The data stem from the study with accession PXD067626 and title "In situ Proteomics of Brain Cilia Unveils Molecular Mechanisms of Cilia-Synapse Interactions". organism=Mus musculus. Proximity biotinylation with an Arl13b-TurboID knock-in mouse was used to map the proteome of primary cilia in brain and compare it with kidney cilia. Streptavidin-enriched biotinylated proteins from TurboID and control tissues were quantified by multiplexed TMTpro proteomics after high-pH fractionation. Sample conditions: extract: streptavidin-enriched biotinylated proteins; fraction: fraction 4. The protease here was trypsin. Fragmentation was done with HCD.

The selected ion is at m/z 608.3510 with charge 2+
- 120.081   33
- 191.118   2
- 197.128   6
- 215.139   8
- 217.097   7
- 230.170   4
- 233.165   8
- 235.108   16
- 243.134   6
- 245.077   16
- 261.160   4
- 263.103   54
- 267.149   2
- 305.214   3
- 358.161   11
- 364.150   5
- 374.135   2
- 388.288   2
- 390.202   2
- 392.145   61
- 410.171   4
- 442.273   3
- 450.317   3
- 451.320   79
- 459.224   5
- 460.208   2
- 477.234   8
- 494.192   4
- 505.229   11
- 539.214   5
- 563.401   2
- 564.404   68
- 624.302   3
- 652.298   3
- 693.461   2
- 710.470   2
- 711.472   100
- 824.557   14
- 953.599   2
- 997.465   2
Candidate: FDEIFLK(+304.21)
Est. probability: 98%
Mods: a TMTpro tag on K7 | Molecular formula: C53[13C]7H91N9[15N]2O15 | Monoisotopic mass: 1214.6872 Da | Mass error: +0.2 ppm | Bond coverage: 5 of 6 | Protein match: Epidermal growth factor receptor substrate 15-like 1 (Eps15l1, Q60902) | Species: Mus musculus | Order not shown by the fragments: F1-D2
Peaks accounted for:
- 120.081   33 imm F
- 191.118   2 unassigned
- 197.128   6 unassigned
- 215.139   8 internal EI-28
- 217.097   7 unassigned
- 230.170   4 unassigned
- 233.165   8 internal IF-28
- 235.108   16 a2
- 243.134   6 internal EI
- 245.077   16 internal DE
- 261.160   4 internal IF
- 263.103   54 b2
- 267.149   2 unassigned
- 305.214   3 whole tag
- 358.161   11 internal DEI
- 364.150   5 a3
- 374.135   2 b3-18
- 388.288   2 unassigned
- 390.202   2 internal EIF
- 392.145   61 b3
- 410.171   4 unassigned
- 442.273   3 unassigned
- 450.317   3 unassigned
- 451.320   79 y1
- 459.224   5 unassigned
- 460.208   2 unassigned
- 477.234   8 a4
- 494.192   4 unassigned
- 505.229   11 b4
- 539.214   5 unassigned
- 563.401   2 unassigned
- 564.404   68 y2
- 624.302   3 a5
- 652.298   3 b5
- 693.461   2 y3-18
- 710.470   2 unassigned
- 711.472   100 y3
- 824.557   14 y4
- 953.599   2 y5
- 997.465   2 unassigned